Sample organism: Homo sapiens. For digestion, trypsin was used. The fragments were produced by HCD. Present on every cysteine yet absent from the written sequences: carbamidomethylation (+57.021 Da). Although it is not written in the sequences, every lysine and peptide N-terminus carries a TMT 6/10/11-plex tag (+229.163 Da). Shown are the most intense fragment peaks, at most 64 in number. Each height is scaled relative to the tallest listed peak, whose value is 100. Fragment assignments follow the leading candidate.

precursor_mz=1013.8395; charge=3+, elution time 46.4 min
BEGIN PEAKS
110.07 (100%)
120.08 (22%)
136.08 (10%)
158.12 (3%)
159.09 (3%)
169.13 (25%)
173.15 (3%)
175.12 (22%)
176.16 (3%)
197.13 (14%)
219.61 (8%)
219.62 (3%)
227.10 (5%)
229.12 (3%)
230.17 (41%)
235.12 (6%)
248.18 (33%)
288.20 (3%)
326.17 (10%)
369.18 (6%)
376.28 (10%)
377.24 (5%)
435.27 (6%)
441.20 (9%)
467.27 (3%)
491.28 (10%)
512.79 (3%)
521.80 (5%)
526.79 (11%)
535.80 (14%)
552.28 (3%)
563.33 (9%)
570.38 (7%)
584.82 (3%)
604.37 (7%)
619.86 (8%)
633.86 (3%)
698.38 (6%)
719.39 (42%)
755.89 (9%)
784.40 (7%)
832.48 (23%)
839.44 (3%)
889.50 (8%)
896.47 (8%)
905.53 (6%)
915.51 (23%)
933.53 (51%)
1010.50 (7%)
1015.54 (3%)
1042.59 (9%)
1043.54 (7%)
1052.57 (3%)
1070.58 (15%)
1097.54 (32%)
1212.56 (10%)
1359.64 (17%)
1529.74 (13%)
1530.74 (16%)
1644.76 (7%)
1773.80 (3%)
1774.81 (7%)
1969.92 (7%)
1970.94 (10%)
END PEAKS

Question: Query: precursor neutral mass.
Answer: 3038.497 Da, i.e. (m/z − 1.00728) × 3.

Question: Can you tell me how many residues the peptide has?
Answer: The peptide is 24 residues long.

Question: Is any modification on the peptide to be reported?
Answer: None.

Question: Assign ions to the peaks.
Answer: imm(H) = 110.07, b6 = 933.53, b4 = 719.39, cleaved tag = 230.17, y9 = 1097.54, internal PV-CO = 169.13, b6-H2O = 915.51, b5 = 832.48, y1 = 175.12, imm(F) = 120.08, y11 = 1359.64, y13 iso1 = 1530.74, b7 = 1070.58, internal PV = 197.13, b7(2+) = 535.80, y13 = 1529.74, b7-H2O(2+) = 526.79, b2 = 491.28, y10 = 1212.56, internal PVE = 326.17, b11(2+) = 755.89, y4 = 563.33, a7 = 1042.59, internal PVED = 441.20, y8 = 1010.50, b3 = 604.37, b12(2+) = 784.40, y17 = 1969.92, y14 = 1644.76, y3 = 435.27, a6 = 905.53, internal HP = 235.12, b10(2+) = 698.38, b1 = 377.24, b9(2+) = 633.86, y15 = 1773.80, y2 = 288.20, internal LD = 229.12, b7-H2O = 1052.57, y6 = 839.44

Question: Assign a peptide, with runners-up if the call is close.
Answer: FNLDLTHPVEDGIFDSGNFEQFLR
Estimated confidence: near certain

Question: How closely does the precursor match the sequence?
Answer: Error -0.3 ppm vs. calculated m/z 1013.8398.

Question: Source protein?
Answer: Ribosomal protein eL22-like (RPL22L1, Q6P5R6), residues 16 to 39.

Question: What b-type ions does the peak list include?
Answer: b1, b2, b3, b4, b5, b6, b7, b9, b10, b11 and b12.

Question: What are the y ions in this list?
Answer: y1, y2, y3, y4, y6, y8, y9, y10, y11, y13, y14, y15 and y17.